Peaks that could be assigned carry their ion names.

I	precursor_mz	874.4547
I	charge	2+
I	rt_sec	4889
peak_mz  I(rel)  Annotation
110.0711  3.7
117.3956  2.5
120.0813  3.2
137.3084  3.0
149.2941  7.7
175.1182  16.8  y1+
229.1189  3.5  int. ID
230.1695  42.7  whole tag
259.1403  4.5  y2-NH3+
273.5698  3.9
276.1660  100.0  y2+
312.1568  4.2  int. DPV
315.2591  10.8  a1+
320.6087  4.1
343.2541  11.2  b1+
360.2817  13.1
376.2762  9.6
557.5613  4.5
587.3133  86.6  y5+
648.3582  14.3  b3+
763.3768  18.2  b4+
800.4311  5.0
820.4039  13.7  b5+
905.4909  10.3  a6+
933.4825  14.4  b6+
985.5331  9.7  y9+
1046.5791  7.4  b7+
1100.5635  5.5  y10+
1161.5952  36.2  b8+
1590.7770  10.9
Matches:
1. [+229.1629]-LW[+3.9949]DDGIIDPVDTR (good, 90%)
Modified residues: a TMT 6/10/11-plex tag on the N-terminus and oxidation to kynurenine on W2; Chemical formula: C74[13C]4H123N18[15N]O26; Monoisotopic mass: 1746.8991 Da; Precursor mass error: -2.4 ppm; Bond coverage: 9 of 12; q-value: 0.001; Protein match: Methylcrotonoyl-CoA carboxylase beta chain, mitochondrial (Mccc2, Q3ULD5); Protein positions: 526-538; Taxon: Mus musculus; Residues the ladder does not order: W2-D3, P9-D11

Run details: Organisms in this study: Homo sapiens and Mus musculus. Experimental condition: method: TMT isobaric labelling, high pH reversed-phase fractionation, nanoLC-MS/MS DDA; fraction: fraction 10. enzyme=trypsin. Fragmented using HCD.